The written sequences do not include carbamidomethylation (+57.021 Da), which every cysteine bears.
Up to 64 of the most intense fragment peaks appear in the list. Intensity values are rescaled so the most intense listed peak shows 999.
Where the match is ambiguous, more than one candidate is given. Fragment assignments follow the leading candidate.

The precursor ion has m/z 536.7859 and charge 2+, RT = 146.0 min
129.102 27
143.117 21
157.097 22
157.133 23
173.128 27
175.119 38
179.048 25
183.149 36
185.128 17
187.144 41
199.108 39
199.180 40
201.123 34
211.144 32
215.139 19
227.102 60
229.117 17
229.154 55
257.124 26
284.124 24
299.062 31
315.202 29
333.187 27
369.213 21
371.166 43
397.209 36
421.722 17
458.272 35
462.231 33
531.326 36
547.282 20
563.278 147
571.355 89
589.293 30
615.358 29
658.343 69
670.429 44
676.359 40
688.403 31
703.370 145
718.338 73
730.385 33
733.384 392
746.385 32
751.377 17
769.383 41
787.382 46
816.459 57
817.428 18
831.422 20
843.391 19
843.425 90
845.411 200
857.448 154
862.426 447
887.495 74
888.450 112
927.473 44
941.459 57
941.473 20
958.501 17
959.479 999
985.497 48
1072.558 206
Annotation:
y1 +R: 175.119
y3 +AS: 333.187
y4 +E: 462.231
y5 +T: 563.278
y6 +L: 676.359
y7 +G: 733.384
y8 +E: 862.426
y9 +P: 959.479
b2 +LP: 211.144
b4 +EG: 397.209
y9-H2O: 941.473
a2: 183.149
a4: 369.213
precursor: 1072.558
internal LT-CO: 187.144
internal PE-CO: 199.108
internal LT: 215.139
internal PE: 227.102
internal PEG: 284.124
Best candidate: LPEGLTEASR (0.99)
Modified residues: none
Molecular formula: C45H77N13O17
Monoisotopic mass: 1071.5560 Da
Bond coverage: 8 of 9
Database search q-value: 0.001
From protein: Phosphoribosylaminoimidazole-succinocarboxamide synthase (purC, A0A0V8RYE4)
Order taken from the database: A8-S9

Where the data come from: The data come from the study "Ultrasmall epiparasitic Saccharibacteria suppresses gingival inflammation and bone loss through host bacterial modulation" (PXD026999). The material is from Schaalia odontolytica. Sample conditions: material: cell wall; medium: brain heart infusion (BHI) broth; time: 24 h growth; extract: mutanolysin-released cell wall proteins. Cleaved with trypsin. Acquired on Orbitrap Fusion.